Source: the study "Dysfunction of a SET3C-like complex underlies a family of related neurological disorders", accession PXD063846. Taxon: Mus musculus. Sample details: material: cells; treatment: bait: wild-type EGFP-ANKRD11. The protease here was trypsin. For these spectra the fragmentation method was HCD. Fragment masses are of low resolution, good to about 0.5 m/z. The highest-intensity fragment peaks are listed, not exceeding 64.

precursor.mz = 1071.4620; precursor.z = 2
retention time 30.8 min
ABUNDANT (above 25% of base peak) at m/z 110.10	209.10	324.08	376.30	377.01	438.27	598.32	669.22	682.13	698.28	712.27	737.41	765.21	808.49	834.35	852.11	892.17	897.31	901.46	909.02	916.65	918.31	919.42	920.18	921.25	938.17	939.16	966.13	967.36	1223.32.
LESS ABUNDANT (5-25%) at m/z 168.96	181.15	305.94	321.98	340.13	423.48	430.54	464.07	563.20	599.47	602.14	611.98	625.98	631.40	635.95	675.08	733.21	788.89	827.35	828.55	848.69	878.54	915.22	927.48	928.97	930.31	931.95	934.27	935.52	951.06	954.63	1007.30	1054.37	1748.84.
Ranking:
  HADNC(+57.02)AGPDGVEGENGGETKK, very strong
Molecular formula: C84H132N28O36S | Share of listed intensity explained: 39% | Backbone bonds with an ion: 9 of 20 | Precursor neutral mass: 2140.909 Da | Stretches of unproven order: H1-A2, G7-D9, G10-E12, G13-E14, N15-E18, T19-K21
Fragment assignments:
b2+ 209.10
b9+ 938.17
y19++ 967.36
b3+ 324.08
b6+ 669.22
b12+ 1223.32
b9-NH3+ 921.25
b4+ 438.27
y15++ 737.41
b5+ 598.32
b9-H2O+ 920.18
y9+ 919.42
y3+ 376.30
b9+ isotope 939.16
a7+ 698.28
b3-H2O+ 305.94
y7+ 733.21
a2+ 181.15